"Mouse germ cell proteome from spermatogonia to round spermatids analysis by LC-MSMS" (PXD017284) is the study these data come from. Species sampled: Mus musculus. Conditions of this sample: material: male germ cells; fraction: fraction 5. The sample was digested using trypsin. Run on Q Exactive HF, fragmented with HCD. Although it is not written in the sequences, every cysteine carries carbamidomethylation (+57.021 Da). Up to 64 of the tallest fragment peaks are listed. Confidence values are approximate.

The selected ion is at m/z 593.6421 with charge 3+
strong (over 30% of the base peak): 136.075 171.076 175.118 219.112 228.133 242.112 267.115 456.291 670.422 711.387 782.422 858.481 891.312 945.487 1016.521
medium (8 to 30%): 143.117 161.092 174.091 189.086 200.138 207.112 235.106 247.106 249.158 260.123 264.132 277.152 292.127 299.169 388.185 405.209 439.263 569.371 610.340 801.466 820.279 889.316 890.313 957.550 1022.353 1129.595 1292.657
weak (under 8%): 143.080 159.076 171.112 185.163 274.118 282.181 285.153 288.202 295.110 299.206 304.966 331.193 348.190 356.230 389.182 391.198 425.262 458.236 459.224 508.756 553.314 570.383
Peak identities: imm Y at 136.075, internal AV-CO at 143.117, internal SA at 159.076, a2 at 161.092, b2-H2O at 171.076, internal AV at 171.112, y1 at 175.118, b2 at 189.086, internal VQ-CO at 200.138, internal AY-CO at 207.112, internal VQ at 228.133, internal AY at 235.106, b3-H2O at 242.112, internal YL-CO at 249.158, b3 at 260.123, internal QY-CO at 264.132, internal YL at 277.152, y2 at 288.202, internal QY at 292.127, internal AVQ at 299.169, internal YLA at 348.190, internal VQY at 391.198, internal QYL at 405.209, y3 at 425.262, y4 at 553.314, y5 at 610.340, y6 at 711.387, y7 at 782.422, y8 at 945.487, y9 at 1016.521, y10 at 1129.595, y11 at 1292.657
Assignment: TSAVQYLAYATGQHLR
Confidence in the match: 0.99
PTMs: none
Share of listed intensity explained: 58%
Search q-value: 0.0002
Measured neutral mass: 1777.904 Da